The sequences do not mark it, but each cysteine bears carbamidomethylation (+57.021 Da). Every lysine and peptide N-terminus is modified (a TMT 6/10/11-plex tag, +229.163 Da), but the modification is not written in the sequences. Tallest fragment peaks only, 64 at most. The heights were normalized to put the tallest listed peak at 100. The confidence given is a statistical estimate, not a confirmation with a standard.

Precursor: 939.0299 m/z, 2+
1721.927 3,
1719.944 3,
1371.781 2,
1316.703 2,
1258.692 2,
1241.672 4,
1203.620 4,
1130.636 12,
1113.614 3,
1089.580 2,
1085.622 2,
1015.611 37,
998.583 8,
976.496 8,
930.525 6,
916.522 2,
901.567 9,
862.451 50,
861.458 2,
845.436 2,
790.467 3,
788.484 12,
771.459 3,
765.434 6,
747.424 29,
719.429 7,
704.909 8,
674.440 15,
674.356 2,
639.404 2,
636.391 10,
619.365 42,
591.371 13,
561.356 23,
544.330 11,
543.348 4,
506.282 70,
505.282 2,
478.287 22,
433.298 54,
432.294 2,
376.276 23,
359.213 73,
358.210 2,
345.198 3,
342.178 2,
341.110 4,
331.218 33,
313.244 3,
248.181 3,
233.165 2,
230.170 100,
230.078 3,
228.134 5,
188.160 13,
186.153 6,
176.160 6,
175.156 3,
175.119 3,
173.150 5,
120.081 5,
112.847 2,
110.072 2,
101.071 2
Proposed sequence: EFLQN[+0.9840]NLNLQGK, probability 99%
Modified residues: deamidation on N5
Monoisotopic mass: 1876.0460 Da
Intensity explained: 86%
Cleavages seen: 11 of 11
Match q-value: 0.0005
Measured neutral mass: 1876.045 Da
Fragment assignments: imm(Q) (101.07) | imm(F) (120.08) | int NL (228.13) | int N[+0.9840]N (230.08) | intact tag (230.17) | a1+ (331.22) | int NLN (342.18) | b1+ (359.21) | y1+ (376.28) | y2+ (433.30) | a2+ (478.29) | b2+ (506.28) | y3-H2O+ (543.35) | y3-NH3+ (544.33) | y3+ (561.36) | a3+ (591.37) | b3+ (619.37) | y4+ (674.44) | a4+ (719.43) | b4+ (747.42) | y5-NH3+ (771.46) | y5+ (788.48) | b5+ (862.45) | y6+ (901.57) | precursor-NH3++ (930.53) | b6+ (976.50) | y7-NH3+ (998.58) | y7+ (1015.61) | b7+ (1089.58) | y8-NH3+ (1113.61) | y8+ (1130.64) | b8+ (1203.62) | y9-NH3+ (1241.67) | y9+ (1258.69) | b9+ (1316.70) | y10+ (1371.78)

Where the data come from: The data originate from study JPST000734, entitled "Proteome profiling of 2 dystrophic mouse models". The sample was taken from Mus musculus. Sample details: strain: C57BL/6 background; material: tibialis anterior muscle; health: mixed: healthy and Duchenne muscular dystrophy models; multiplexed genotypes: wild type, mdx, mdx52 (3 mice each); fraction: IEF fraction 21. Cleaved with trypsin. Fragmentation was carried out by HCD, with Q Exactive as the instrument.